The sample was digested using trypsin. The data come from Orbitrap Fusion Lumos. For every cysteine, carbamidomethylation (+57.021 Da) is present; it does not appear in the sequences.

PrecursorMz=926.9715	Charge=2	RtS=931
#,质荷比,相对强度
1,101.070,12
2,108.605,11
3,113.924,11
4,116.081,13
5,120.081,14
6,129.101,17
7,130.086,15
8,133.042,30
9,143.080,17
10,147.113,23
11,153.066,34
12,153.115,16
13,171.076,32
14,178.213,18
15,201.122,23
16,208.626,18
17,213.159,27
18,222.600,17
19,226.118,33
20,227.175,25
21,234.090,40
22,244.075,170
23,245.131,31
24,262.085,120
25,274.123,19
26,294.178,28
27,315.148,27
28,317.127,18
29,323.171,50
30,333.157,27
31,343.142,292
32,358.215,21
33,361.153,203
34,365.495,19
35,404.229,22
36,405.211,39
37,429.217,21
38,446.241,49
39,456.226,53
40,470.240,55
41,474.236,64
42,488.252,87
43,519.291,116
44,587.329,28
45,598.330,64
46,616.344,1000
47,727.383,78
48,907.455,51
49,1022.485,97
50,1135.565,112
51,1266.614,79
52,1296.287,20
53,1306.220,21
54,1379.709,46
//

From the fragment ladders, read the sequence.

At charge 2+, a precursor m/z of 926.9715 gives a neutral mass of 1851.928 Da.

With water plus a proton (19.018) as the starting point, the y ladder from the C-terminus reads:
y1 147.113: +128.095 = K
y2 294.178: +147.065 = F
y4 519.291: +225.113 = a gap, perhaps P + Q
y5 616.344: +97.053 = P
y7 907.455: +291.111 = a gap, perhaps Q + Y
y8 1022.485: +115.030 = D
y9 1135.565: +113.080 = L/I
y10 1266.614: +131.049 = M
y11 1379.709: +113.095 = L/I
Delta (MH+ - last y): 473.23 = a gap of unknown composition

b series from the N-terminal end, starting value H+ (1.007):
b2 262.085: +261.078 = a gap, perhaps C(+57.02) + T, or M(+15.99) + N
b3 361.153: +99.068 = V
b4 474.236: +113.083 = L/I
b5 587.329: +113.093 = L/I

Result: (261.078 Da)VLLMLD(291.111 Da)P(225.113 Da)FK, incomplete where a mass is shown. Each L may be isoleucine.

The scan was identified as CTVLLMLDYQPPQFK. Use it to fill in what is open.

261.078: C[Carbamidomethyl]T, 261.078 by calculation
291.111: YQ, 291.122 by calculation
225.113: PQ, 225.111 by calculation
Calculated mass 1851.926 Da; observed 1851.928 Da.

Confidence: 0.99
Peak annotations: imm Q 101.070; imm F 120.081; y1-H2O 129.101; y1-NH3 130.086; a1 133.042; y1 147.113; internal-TV 201.122; internal-VL 213.159; internal-QP 226.118; internal-LL 227.175; a2 234.090; b2-H2O 244.075; internal-LM 245.131; b2 262.085; y2 294.178; internal-QPP 323.171; a3 333.157; b3-H2O 343.142; internal-LLM 358.215; b3 361.153; y3-H2O 404.229; y3-NH3 405.211; a4 446.241; b4-H2O 456.226; internal-PPQF 470.240; b4 474.236; y4 519.291; b5 587.329; y5 616.344; y6-NH3 727.383; y7 907.455; y8 1022.485; y9 1135.565; y10 1266.614; y11 1379.709